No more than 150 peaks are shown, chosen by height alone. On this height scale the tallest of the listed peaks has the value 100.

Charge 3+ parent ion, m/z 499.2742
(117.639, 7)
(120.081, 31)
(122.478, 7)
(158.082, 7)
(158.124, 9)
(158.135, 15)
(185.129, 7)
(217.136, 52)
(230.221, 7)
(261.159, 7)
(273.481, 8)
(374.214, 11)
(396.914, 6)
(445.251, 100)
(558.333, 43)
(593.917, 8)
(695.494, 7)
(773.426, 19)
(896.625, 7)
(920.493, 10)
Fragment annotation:
mz,ion
374.21,y3
445.25,y4
558.33,y5
773.43,y8
920.49,y9
217.14,a2
185.13,internal AL
261.16,internal LF
120.08,imm F
Proposed peptides: {"MILFAFGSALAQAR": 0.90}
Mods: none; Molecular formula: C69H110N18O17S; Error: -0.6 ppm; Matched intensity: 76%; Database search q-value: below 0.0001; Protein: Large ribosomal subunit protein mL37 (MRPL37, Q9BZE1); Location: 313-326; Organism: Homo sapiens

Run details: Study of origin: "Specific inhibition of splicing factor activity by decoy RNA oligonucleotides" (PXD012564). Sample species: Homo sapiens. Enzyme used for proteolysis: trypsin. What were the spectra measured on? Q Exactive. Charge deconvolution was applied to those fragments whose charge was readable.